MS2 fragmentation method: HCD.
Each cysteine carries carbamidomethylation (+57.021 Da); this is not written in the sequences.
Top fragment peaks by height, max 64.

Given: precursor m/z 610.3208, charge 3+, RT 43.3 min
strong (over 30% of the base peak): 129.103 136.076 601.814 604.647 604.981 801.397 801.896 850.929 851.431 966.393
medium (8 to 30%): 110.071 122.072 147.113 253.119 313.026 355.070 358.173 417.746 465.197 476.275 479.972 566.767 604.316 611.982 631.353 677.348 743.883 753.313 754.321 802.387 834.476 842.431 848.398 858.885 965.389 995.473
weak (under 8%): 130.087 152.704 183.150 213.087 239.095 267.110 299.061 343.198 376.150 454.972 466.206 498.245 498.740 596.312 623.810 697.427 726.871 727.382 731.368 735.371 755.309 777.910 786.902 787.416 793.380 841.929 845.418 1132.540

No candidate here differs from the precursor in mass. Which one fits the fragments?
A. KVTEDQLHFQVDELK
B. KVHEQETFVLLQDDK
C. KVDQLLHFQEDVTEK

The answer is C, KVDQLLHFQEDVTEK. Count of matched b and y ions: 4 for A, 6 for B and 17 for C.

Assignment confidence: 0.99
Annotation: p-17^3 M+1 604.981, p-17^3 604.647, y14^2 M+1 851.431, y1-18 129.103, y13^2 M+1 801.896, y14^2 850.929, y13^2 801.397, b7^2 417.746, b11^2 677.348, y8 995.473, y9^2 566.767, y14-17^2 842.431, y1 147.113, y7 848.398, y12^2 743.883, imm(H) 110.071, y4 476.275, p-18^3 604.316, b7 834.476, b6 697.427, b3 343.198, b14^2 841.929, y9 1132.540, y12-17^2 735.371, y1-17 130.087, y8^2 498.245, b12^2 726.871